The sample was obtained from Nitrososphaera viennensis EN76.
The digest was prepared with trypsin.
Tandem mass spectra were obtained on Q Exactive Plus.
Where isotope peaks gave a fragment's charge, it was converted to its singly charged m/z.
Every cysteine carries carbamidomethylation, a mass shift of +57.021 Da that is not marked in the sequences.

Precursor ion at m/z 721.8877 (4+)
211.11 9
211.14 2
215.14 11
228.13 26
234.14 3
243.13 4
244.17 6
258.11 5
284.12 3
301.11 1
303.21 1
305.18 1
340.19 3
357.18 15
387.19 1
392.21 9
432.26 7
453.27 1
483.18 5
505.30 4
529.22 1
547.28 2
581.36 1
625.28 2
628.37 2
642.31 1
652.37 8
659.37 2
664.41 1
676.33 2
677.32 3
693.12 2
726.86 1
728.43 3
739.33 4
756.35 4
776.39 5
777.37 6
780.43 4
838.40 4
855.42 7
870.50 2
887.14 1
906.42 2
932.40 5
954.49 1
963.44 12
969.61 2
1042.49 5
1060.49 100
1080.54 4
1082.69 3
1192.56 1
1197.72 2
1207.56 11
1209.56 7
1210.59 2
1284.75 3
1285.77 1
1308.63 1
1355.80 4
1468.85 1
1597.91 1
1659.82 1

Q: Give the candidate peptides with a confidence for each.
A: VQEIASDLKIKPLELFPGETEDERK
Match confidence: confident, 99%
Other candidates: none in contention

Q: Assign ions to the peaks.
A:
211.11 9 b2-NH3
211.14 2 internal PL
215.14 11 internal EI-CO
228.13 26 b2
234.14 3 n/a
243.13 4 internal EI
244.17 6 n/a
258.11 5 internal QE
284.12 3 internal PGE
301.11 1 n/a
303.21 1 y2
305.18 1 n/a
340.19 3 internal PLE
357.18 15 b3
387.19 1 internal IASD
392.21 9 n/a
432.26 7 y3
453.27 1 internal PLEL
483.18 5 n/a
505.30 4 n/a
529.22 1 n/a
547.28 2 y4
581.36 1 n/a
625.28 2 n/a
628.37 2 n/a
642.31 1 n/a
652.37 8 n/a
659.37 2 n/a
664.41 1 n/a
676.33 2 y5
677.32 3 n/a
693.12 2 n/a
726.86 1 n/a
728.43 3 n/a
739.33 4 n/a
756.35 4 n/a
776.39 5 n/a
777.37 6 y6
780.43 4 n/a
838.40 4 n/a
855.42 7 n/a
870.50 2 n/a
887.14 1 n/a
906.42 2 y7
932.40 5 n/a
954.49 1 n/a
963.44 12 y8
969.61 2 n/a
1042.49 5 y9-H2O
1060.49 100 y9
1080.54 4 n/a
1082.69 3 n/a
1192.56 1 n/a
1197.72 2 n/a
1207.56 11 y10
1209.56 7 n/a
1210.59 2 n/a
1284.75 3 n/a
1285.77 1 n/a
1308.63 1 n/a
1355.80 4 n/a
1468.85 1 n/a
1597.91 1 n/a
1659.82 1 y14